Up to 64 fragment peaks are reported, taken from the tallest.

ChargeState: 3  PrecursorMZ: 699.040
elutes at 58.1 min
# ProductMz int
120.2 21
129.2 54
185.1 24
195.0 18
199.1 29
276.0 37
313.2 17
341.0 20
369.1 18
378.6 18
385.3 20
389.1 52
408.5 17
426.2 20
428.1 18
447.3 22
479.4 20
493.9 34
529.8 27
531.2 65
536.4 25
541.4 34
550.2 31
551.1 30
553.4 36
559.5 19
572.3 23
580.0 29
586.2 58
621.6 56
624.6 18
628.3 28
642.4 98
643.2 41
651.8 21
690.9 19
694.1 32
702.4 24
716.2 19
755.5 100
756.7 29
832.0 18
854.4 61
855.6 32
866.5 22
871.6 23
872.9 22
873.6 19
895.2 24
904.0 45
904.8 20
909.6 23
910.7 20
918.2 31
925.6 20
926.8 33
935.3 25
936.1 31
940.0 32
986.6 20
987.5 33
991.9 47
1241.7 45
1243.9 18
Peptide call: ILEERTDELAAVITAEHGK - 0.99
Modified residues: none
Molecular formula: C90H151N25O32
Backbone bonds with an ion: 9 of 18
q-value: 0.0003
Neutral mass: 2094.098 Da
Stretches of unproven order: E3-E8, A15-K19
Annotation: [(755.5, "y7"), (642.4, "y6"), (854.4, "y8"), (586.2, "b10^2"), (621.6, "b11^2"), (129.2, "y1-18"), (991.9, "y18^2"), (1241.7, "b11"), (643.2, "y6 M+1"), (493.9, "b8^2"), (541.4, "y5"), (855.6, "y8 M+1"), (550.2, "b9^2"), (935.3, "y17^2"), (986.6, "b8"), (925.6, "y9")]

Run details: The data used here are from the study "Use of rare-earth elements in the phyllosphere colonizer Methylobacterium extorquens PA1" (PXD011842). Organism(s): Methylorubrum extorquens PA1. Enzymatic digestion was performed using trypsin. The measurements used Orbitrap Fusion as the mass spectrometer and HCD for fragmentation. Low-resolution MS/MS; allow 0.5 m/z on fragment masses.